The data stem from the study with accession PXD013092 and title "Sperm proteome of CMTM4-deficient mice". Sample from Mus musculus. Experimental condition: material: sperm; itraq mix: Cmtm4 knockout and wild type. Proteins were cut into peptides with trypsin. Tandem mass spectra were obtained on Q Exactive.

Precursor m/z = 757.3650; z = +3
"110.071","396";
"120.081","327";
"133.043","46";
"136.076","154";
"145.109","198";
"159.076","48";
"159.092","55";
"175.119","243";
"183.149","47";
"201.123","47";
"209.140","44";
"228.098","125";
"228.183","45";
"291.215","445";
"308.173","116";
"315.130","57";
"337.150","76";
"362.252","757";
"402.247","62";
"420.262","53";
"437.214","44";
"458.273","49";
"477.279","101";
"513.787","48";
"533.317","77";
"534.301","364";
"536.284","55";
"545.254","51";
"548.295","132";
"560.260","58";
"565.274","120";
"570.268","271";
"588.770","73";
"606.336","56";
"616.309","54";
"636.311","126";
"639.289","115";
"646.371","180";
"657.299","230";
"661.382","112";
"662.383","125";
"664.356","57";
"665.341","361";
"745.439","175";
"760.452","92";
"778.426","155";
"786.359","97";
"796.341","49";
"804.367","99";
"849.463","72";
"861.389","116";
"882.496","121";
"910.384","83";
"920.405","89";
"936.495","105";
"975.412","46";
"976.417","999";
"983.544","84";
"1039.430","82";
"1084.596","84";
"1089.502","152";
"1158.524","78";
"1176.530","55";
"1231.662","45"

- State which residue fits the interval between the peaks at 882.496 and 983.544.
  The gap is 101.048, which matches threonine (T), residue mass 101.048.

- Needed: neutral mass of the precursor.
  M = (m/z − 1.00728) × 3 = 2269.073 Da.

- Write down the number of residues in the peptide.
  Peptide length = 17 residues.

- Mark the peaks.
  175.119	y1
646.371	y5
745.439	y6
882.496	y7
983.544	y8
1084.596	y9
1231.662	y10
308.173	b1
437.214	b2
565.274	b3
636.311	b4
796.341	b5
910.384	b6
1039.430	b7
110.071	H immonium
120.081	F immonium
133.043	C(cam) immonium
136.076	Y immonium
145.109	whole tag

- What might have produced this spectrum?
    [+144.1021]-YEQAC[+57.0215]NEFTTHVMNLLR	99%

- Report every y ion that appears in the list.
  y1, y5, y6, y7, y8, y9 and y10.